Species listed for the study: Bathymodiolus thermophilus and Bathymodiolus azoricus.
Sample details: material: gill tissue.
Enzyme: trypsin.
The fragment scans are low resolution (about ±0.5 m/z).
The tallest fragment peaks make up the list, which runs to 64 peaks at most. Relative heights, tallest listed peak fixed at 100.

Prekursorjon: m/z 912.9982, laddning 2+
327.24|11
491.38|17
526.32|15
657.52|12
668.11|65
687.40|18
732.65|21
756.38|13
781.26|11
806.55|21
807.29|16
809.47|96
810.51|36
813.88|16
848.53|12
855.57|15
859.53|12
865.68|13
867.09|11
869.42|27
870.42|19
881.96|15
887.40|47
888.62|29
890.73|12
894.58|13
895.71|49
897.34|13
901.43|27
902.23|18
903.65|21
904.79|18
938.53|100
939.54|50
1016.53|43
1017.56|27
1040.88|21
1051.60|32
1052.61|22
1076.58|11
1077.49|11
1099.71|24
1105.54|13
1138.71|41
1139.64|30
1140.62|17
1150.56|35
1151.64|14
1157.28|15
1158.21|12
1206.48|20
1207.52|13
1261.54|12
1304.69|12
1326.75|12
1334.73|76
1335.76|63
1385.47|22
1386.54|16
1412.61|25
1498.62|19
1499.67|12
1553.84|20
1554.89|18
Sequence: VVYEPVSIEPNVNIPR [99%]
Elemental formula: C83H133N21O25
Precursor error: +2.0 ppm
Matched intensity: 59%
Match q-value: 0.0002
Precursor neutral mass: 1823.982 Da
Matched peaks: y7+ at 809.47, y8+ at 938.53, y9+ at 1051.60, y9++ at 526.32, y10+ at 1138.71, y12+ at 1334.73, y12++ at 668.11, y13++ at 732.65, y14++ at 813.88, b4+ at 491.38, b6+ at 687.40, b8+ at 887.40, b9+ at 1016.53, b12+ at 1326.75, b14+ at 1553.84, b7-H2O+ at 756.38, b8-H2O+ at 869.42, a8+ at 859.53, y7+ isotope at 810.51, b8-H2O+ isotope at 870.42, y8+ isotope at 939.54, b9+ isotope at 1017.56, y9+ isotope at 1052.61, y10+ isotope at 1139.64, y12+ isotope at 1335.76, b14+ isotope at 1554.89